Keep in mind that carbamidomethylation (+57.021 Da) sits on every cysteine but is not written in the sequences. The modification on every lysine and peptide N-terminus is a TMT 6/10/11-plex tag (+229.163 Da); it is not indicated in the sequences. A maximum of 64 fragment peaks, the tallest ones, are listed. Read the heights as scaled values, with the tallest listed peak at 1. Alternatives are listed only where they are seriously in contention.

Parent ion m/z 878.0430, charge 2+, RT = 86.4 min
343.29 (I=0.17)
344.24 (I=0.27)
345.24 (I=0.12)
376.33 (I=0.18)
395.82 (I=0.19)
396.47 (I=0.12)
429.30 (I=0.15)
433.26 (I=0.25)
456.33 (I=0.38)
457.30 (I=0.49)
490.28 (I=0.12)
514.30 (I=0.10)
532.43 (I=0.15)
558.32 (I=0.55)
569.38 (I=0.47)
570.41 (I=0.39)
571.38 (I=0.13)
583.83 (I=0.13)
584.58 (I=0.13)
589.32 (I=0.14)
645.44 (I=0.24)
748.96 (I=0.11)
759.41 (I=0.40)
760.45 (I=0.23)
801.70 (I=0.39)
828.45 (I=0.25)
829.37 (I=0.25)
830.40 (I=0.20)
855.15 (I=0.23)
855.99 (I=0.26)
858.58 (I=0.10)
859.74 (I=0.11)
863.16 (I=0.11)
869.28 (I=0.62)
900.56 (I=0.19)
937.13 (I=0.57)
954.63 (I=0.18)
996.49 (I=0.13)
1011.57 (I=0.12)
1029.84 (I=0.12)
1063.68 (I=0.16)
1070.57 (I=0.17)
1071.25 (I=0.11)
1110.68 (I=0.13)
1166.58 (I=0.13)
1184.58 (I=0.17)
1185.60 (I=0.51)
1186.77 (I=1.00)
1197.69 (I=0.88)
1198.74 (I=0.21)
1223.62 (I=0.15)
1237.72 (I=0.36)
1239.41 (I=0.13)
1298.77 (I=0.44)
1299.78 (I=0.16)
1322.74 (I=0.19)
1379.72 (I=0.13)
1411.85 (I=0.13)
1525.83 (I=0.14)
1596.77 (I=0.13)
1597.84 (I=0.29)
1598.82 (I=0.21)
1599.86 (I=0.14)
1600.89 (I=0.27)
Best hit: NITPAEVGVLVGK
Chance of being right: 99%
Elemental formula: C74[13C]8H141N17[15N]2O22; Calculated mass: 1754.0708 Da; Backbone bonds with an ion: 10 of 12; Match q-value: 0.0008; Protein match: Profilin-1 (PFN1, P07737); Residues: 42-54; Protein's organism: Homo sapiens; Neutral mass: 1754.071 Da; Termini: one end was not made by the enzyme
Fragment assignments: 376.33 (y1+) | 433.26 (y2+) | 532.43 (y3+) | 645.44 (y4+) | 801.70 (y6+) | 900.56 (y7+) | 1197.69 (y10+) | 1298.77 (y11+) | 1411.85 (y12+) | 344.24 (b1+) | 457.30 (b2+) | 558.32 (b3+) | 954.63 (b7+) | 1011.57 (b8+) | 1110.68 (b9+) | 1223.62 (b10+) | 1322.74 (b11+) | 1379.72 (b12+) | 514.30 (y3-H2O+) | 429.30 (a2+) | 869.28 (precursor-H2O++) | 1198.74 (y10+ M+1) | 1299.78 (y11+ M+1)

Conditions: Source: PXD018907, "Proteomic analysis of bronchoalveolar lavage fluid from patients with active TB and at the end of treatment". The sample comes from Homo sapiens. Digest: trypsin. Instrument = Orbitrap Fusion Lumos; fragmentation = CID. MS2 resolution: low (0.5 m/z tolerance).